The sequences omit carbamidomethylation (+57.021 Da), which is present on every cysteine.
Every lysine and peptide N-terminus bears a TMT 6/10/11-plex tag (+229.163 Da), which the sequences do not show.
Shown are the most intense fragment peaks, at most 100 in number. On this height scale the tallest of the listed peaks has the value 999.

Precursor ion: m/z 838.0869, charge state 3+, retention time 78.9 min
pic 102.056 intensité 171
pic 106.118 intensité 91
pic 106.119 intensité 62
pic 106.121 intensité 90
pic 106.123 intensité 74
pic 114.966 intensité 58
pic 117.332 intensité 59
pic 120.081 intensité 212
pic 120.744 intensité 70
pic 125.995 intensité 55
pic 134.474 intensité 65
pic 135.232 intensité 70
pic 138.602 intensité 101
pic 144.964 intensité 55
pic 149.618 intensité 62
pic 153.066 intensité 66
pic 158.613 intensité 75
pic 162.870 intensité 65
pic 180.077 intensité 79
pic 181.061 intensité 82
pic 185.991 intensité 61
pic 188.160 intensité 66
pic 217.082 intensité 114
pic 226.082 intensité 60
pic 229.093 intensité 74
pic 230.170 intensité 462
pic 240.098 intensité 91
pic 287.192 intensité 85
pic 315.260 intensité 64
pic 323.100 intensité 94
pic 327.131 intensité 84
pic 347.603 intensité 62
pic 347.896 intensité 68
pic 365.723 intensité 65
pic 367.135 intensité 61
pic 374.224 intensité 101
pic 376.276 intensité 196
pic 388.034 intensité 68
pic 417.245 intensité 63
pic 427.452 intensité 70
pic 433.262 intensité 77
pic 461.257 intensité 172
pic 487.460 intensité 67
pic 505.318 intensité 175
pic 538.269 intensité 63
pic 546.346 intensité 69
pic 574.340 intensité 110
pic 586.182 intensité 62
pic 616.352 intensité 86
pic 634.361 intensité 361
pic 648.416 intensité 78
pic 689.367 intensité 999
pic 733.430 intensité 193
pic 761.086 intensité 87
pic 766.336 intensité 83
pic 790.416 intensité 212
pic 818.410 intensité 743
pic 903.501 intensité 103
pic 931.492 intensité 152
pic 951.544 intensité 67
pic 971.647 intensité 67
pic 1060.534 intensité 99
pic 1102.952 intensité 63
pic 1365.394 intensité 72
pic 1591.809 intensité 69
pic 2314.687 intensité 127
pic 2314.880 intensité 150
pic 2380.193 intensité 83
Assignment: GSSLDEIEQSENNFVEEK [secure]
Elemental formula: C101[13C]8H172N24[15N]2O41 | Precursor error: +0.3 ppm | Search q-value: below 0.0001 | Observed mass: 2511.239 Da
Assignments:
y1	376.276
y2	505.318
y3	634.361
y4	733.430
b1	287.192
b2	374.224
b3	461.257
b4	574.340
b5	689.367
b6	818.410
b7	931.492
b8	1060.534
y3-18	616.352
a3	433.262
a4	546.346
a6	790.416
a7	903.501
int SE	217.082
int NN	229.093
imm. E	102.056
imm. F	120.081
tag ion	230.170

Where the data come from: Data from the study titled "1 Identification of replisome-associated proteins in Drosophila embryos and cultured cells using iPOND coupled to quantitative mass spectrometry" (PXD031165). In terms of species, the sample is from Drosophila melanogaster. Experimental condition: material: whole embryos; time: 3-5 h after egg laying (post-MZT); extract: iPOND streptavidin pull-down of EdU-labelled nascent chromatin; multiplexed conditions: EdU pulse and thymidine chase replicates. Cleavage enzyme: trypsin. The experiment used HCD for fragmentation.